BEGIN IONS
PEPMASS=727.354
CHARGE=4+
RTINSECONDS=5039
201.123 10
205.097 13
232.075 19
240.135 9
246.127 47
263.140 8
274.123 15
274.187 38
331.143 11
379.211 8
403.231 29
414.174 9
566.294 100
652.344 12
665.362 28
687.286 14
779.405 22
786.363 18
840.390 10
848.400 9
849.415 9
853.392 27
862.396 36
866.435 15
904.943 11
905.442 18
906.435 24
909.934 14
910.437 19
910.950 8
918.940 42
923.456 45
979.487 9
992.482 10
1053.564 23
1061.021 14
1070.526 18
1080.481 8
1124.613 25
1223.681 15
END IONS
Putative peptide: C[Carbamidomethyl]IFEHVYFARPDSTLFGSNVYEVR - 99%
Chemical formula: C133H192N34O38S | Calculated mass: 2905.3857 Da | Explained intensity: 78% | Backbone bonds with an ion: 13 of 23 | Protein match: Amidophosphoribosyltransferase (purF, Q1DDB0) | Position in protein: 254-277 | Organism: Myxococcus xanthus | Observed mass: 2905.387 Da | Stretches of unproven order: C1-I2, F3-H5, F8-T14, V23-R24
Peak annotations: y(2) at 274.187 | y(3) at 403.231 | y(4) at 566.294 | y(5) at 665.362 | y(6) at 779.405 | y(7) at 866.435 | y(8) at 923.456 | y(9) at 1070.526 | y(17)^2 at 979.487 | y(18)^2 at 1061.021 | b(2) at 274.123 | b(5) at 687.286 | b(6) at 786.363 | b(14)^2 at 862.396 | b(15)^2 at 918.940 | b(16)^2 at 992.482 | y(7)-17 at 849.415 | y(8)-18 at 905.442 | y(8)-17 at 906.435 | b(14)-18^2 at 853.392 | b(15)-18^2 at 909.934 | b(15)-17^2 at 910.437 | a(2) at 246.127 | FG internal at 205.097 | VY internal at 263.140 | FEH internal at 414.174

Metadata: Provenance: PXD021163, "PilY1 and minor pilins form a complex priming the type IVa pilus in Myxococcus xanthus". Biological source: Myxococcus xanthus DK 1622. Conditions of this sample: strain: DK1622 derivative. Proteins were cut into peptides with trypsin. Data acquired on Q Exactive.